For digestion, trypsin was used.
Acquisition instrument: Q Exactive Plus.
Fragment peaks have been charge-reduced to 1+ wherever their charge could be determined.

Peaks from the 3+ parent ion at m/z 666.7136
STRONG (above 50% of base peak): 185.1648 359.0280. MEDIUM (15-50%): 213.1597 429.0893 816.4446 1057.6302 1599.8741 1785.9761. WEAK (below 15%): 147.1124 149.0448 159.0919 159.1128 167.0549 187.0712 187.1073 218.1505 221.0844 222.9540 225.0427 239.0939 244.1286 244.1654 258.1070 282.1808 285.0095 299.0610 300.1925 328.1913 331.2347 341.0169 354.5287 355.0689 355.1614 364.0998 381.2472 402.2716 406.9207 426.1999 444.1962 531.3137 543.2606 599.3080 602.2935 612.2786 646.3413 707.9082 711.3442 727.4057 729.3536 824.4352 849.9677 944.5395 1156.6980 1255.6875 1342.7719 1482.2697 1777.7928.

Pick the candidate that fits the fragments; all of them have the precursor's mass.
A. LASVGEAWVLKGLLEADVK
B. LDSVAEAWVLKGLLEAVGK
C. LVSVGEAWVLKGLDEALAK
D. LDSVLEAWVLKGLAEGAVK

Which one? C, LVSVGEAWVLKGLDEALAK. Matched ions (b and y): 1 for A, 1 for B, 16 for C and 2 for D.

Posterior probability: 0.99
Identified fragments:
a2+: 185.1648
y17+: 1785.9761
b2+: 213.1597
y10+: 1057.6302
y15+: 1599.8741
y8+: 816.4446
y2+: 218.1505
internal VS-CO: 159.1128
y9+: 944.5395
y11+: 1156.6980
y12+: 1342.7719
b3-H2O+: 282.1808
y5+: 531.3137
y1+: 147.1124
internal VS: 187.1073
W immonium: 159.0919
b3+: 300.1925
y4+: 402.2716
y3+: 331.2347
internal GEA: 258.1070
internal SVG: 244.1286
y6+: 646.3413
internal GE: 187.0712
y16++: 849.9677
b8-H2O+: 824.4352
b4-H2O+: 381.2472